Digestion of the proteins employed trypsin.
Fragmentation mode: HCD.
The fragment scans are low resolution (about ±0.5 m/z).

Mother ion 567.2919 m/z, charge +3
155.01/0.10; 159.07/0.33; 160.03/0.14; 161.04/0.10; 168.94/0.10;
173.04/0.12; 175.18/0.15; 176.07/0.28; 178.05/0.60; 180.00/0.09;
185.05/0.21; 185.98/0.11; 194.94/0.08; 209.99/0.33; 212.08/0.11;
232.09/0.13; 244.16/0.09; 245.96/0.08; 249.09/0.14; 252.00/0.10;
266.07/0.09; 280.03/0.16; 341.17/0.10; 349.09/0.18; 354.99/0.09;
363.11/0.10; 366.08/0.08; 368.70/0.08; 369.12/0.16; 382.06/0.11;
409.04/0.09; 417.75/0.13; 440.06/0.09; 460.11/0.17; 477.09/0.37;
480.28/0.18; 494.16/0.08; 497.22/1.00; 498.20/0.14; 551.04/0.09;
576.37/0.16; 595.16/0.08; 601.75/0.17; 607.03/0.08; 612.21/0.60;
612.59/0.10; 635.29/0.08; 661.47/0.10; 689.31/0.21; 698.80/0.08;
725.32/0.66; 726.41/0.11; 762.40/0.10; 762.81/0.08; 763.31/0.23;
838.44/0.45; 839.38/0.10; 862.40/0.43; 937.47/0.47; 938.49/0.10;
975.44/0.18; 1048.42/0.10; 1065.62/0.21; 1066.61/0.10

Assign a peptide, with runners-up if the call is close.
- TGQPNHQVLLDGAHGR - very high

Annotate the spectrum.
159.07	b2
175.18	y1
185.05	y3++
232.09	y2
249.09	y5++
363.11	y7++
366.08	b4-H2O
369.12	y3
382.06	b7++
440.06	y4
497.22	y5
595.16	y6-NH3
601.75	y11++
612.21	y6
635.29	b6
725.32	y7
726.41	y7 isotope
762.40	y14-H2O++
763.31	b7 or b15++
838.44	y8
839.38	y8 isotope
862.40	b8
937.47	y9
938.49	y9 isotope
975.44	b9
1065.62	y10
1066.61	y10 isotope